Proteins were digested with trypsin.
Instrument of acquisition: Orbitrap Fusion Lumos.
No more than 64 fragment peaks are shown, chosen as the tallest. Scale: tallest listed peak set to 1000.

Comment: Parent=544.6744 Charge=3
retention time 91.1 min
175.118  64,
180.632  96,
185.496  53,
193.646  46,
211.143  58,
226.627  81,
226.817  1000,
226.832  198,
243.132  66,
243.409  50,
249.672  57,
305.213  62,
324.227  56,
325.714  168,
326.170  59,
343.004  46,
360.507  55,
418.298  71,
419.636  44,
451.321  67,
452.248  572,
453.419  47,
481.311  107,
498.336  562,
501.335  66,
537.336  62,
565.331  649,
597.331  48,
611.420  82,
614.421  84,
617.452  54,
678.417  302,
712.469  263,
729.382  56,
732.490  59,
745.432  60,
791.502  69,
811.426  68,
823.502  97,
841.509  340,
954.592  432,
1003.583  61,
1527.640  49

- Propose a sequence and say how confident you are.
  {"[TMTpro]-M[Oxidation]LIIETLPLLR": "confident, 99%"}

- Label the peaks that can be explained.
  175.118: y1, 211.143: internal LP, 243.132: internal IE, 249.672: y4++, 305.213: tag ion, 324.227: internal LPL, 452.248: b1, 481.311: y4-NH3, 498.336: y4, 501.335: b2-CH4SO, 537.336: a2, 565.331: b2, 611.420: y5, 614.421: b3-CH4SO, 678.417: b3, 712.469: y6, 791.502: b4, 823.502: y7-H2O, 841.509: y7, 954.592: y8, 1003.583: b6-H2O

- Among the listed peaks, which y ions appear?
  y1, y4, y5, y6, y7 and y8.

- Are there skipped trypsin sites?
  Count: 0.

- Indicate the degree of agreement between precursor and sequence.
  Calc. m/z 544.6745, error -0.2 ppm.